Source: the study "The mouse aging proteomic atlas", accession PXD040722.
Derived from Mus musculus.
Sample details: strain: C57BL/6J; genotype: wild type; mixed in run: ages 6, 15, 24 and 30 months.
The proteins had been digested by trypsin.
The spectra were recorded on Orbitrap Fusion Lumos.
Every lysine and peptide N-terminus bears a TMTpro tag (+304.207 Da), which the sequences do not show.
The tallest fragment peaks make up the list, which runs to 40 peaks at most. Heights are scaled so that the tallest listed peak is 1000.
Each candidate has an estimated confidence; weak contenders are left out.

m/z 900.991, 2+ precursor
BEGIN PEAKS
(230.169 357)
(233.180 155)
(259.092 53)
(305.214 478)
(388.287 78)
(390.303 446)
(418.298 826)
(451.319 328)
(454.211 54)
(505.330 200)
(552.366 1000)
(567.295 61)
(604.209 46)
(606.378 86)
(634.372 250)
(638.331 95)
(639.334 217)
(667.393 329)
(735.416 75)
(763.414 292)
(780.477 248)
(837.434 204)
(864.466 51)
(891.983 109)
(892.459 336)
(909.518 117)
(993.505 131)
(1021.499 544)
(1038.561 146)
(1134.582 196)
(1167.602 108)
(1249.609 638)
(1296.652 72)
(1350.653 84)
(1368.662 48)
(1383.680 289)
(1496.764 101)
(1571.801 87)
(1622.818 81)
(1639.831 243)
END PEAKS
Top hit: ISEEEELDTK (high, 99%)
Modified residues: only the fixed ones
Formula: C65[13C]14H131N13[15N]4O29
Calculated mass: 1799.9650 Da
Explained intensity: 80%
Backbone bonds with an ion: 9 of 9
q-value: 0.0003
Precursor neutral mass: 1799.967 Da
Residues the ladder does not order: none
Fragment annotation: 259.092 is internal EE, 305.214 is cleaved tag, 390.303 is a1, 418.298 is b1, 451.319 is y1, 505.330 is b2, 552.366 is y2, 606.378 is a3, 634.372 is b3, 667.393 is y3, 735.416 is a4, 763.414 is b4, 780.477 is y4, 864.466 is a5, 891.983 is p-H2O++, 892.459 is b5, 909.518 is y5, 993.505 is a6, 1021.499 is b6, 1038.561 is y6, 1134.582 is b7, 1167.602 is y7, 1249.609 is b8, 1296.652 is y8, 1350.653 is b9, 1383.680 is y9